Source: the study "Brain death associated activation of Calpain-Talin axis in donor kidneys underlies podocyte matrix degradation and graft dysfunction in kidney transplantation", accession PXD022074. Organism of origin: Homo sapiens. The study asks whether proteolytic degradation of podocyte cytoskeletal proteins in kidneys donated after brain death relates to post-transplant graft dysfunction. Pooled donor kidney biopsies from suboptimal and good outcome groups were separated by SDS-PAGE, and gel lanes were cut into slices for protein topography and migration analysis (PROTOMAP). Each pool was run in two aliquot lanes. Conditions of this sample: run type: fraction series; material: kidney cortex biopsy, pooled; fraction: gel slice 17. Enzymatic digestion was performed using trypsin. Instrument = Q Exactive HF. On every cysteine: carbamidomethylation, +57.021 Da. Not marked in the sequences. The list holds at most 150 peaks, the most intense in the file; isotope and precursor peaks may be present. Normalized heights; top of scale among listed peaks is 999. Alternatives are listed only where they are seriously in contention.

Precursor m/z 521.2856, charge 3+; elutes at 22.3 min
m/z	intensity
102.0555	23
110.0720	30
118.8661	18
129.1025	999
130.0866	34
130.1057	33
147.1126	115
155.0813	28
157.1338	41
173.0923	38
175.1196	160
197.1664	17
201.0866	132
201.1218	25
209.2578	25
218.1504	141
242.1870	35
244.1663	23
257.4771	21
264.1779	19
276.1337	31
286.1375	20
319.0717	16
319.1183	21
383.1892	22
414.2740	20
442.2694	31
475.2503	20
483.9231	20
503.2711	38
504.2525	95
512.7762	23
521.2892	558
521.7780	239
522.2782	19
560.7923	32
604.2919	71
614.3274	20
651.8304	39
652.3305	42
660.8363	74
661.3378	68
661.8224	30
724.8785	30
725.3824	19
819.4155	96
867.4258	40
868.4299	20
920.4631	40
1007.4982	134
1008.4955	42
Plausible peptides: {"LKEAISTSKEQEAK": 0.99}
Mods: none
Calculated mass: 1560.8359 Da
Cleavages seen: 10 of 13
Organism: Homo sapiens
Precursor neutral mass: 1560.835 Da
Order taken from the database: E3-A4, S8-K9, Q11-E12
Ion assignments:
147.1126 y1
218.1504 y2
475.2503 y4
604.2919 y5
819.4155 y7
920.4631 y8
1007.4982 y9
504.2525 y9²⁺
560.7923 y10²⁺
660.8363 y12²⁺
724.8785 y13²⁺
242.1870 b2
442.2694 b4
129.1025 y1-H2O
130.0866 y1-NH3
201.1218 y2-NH3
651.8304 y12-H2O²⁺
652.3305 y12-NH3²⁺
102.0555 immonium E
130.1057 y1-H2O isotope
661.3378 y12²⁺ isotope
725.3824 y13²⁺ isotope
1008.4955 y9 isotope